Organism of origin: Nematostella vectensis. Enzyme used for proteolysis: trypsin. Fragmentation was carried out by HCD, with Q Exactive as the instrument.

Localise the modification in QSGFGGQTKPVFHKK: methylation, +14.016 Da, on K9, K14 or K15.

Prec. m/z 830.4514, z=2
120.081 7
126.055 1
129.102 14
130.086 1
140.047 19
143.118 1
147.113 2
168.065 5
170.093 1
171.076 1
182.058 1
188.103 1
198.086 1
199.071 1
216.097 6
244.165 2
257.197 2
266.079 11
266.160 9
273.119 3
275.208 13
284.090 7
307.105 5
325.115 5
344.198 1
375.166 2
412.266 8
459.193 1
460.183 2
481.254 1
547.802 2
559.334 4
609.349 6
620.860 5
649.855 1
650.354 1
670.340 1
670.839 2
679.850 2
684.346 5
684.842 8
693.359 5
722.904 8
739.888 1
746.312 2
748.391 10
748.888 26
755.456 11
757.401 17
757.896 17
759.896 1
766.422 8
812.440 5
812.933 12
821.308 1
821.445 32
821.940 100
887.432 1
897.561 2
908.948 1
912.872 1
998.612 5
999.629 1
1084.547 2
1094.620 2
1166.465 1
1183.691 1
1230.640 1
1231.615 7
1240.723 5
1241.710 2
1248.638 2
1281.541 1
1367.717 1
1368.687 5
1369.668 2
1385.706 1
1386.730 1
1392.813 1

The modification is on K9: QSGFGGQTK(me)PVFHKK. ion(s): y2 at 275.208, y3 at 412.266 and y6 at 755.456 | fits: K9 | does not fit: K14. Localization to K9 is in line with y2 at 275.208, y6 at 755.456 and b14^2 at 757.401; localization to K15 is not.

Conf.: 90%
Interpreted peaks:
  120.081 imm. F
  129.102 y1-H2O
  130.086 y1-NH3
  147.113 y1
  188.103 a2
  198.086 b2-H2O
  199.071 b2-NH3
  216.097 b2
  244.165 int TK(me)
  257.197 y2-H2O
  266.160 int HK
  273.119 b3
  275.208 y2
  344.198 int PVF
  412.266 y3
  459.193 b5-H2O
  460.183 b5-NH3
  481.254 int PVFH
  559.334 y4
  609.349 int PVFHK
  620.860 y11^2
  684.346 b13-H2O^2
  684.842 b13-NH3^2
  693.359 b13^2
  722.904 y13^2
  746.312 b8-NH3
  748.391 b14-H2O^2
  748.888 b14-NH3^2
  755.456 y6
  757.401 b14^2
  766.422 y14^2
  821.445 precursor-H2O^2
  821.940 precursor-NH3^2
  887.432 b9-H2O
  897.561 y7
  998.612 y8
  1084.547 b11-NH3
  1183.691 y10
  1230.640 b12-H2O
  1231.615 b12-NH3
  1240.723 y11
  1248.638 b12
  1385.706 b13